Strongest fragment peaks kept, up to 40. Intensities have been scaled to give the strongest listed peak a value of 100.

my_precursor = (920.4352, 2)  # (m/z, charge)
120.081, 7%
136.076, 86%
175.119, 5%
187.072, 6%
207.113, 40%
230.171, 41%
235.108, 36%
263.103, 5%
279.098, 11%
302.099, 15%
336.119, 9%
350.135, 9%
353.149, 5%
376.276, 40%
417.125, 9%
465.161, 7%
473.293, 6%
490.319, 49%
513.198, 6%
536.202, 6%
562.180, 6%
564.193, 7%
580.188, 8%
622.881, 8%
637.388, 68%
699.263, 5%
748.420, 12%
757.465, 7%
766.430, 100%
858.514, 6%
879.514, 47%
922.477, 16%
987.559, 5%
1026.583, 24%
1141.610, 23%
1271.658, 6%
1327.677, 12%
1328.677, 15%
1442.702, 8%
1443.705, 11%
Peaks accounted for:
- 376.28: y1 +K(tmt)
- 490.32: y2 +N
- 637.39: y3 +F
- 766.43: y4 +E
- 879.51: y5 +I
- 1026.58: y6 +F
- 1141.61: y7 +D
- 1327.68: y9 +GE
- 1442.70: y10 +D
- 235.11: b2 +YA
- 513.20: b4 +YD
- 699.26: b6 +GE
- 473.29: y2-NH3
- 748.42: y4-H2O
- 207.11: a2
- 187.07: internal GE
- 263.10: internal DF
- 279.10: internal YD
- 302.10: internal DGE
- 336.12: internal YDG
- 350.14: internal AYD
- 417.13: internal DGED
- 465.16: internal YDGE
- 120.08: imm F
- 136.08: imm Y
- 230.17: tag ion
- 1328.68: y9 iso1
- 1443.71: y10 iso1
ID: YAYDGEDFIEFNK(tmt)
ID confidence: 99%
Modifications: a TMT 6/10/11-plex tag on K13
Elemental formula: C83[13C]4H119N16[15N]O27
Monoisotopic mass: 1838.8566 Da
Error: -0.4 ppm
Matched intensity: 89%
Protein: Zinc-alpha-2-glycoprotein (Azgp1, Q64726)
Position in protein: 132-144
Neutral mass: 1838.856 Da

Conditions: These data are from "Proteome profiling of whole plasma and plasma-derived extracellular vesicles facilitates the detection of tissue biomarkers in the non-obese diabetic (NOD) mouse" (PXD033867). Species of origin: Mus musculus. Sample details: strain: NOD; fraction: HiRIEF fraction 02. Cleavage enzyme: trypsin. Instrument = Q Exactive HF; fragmentation = HCD.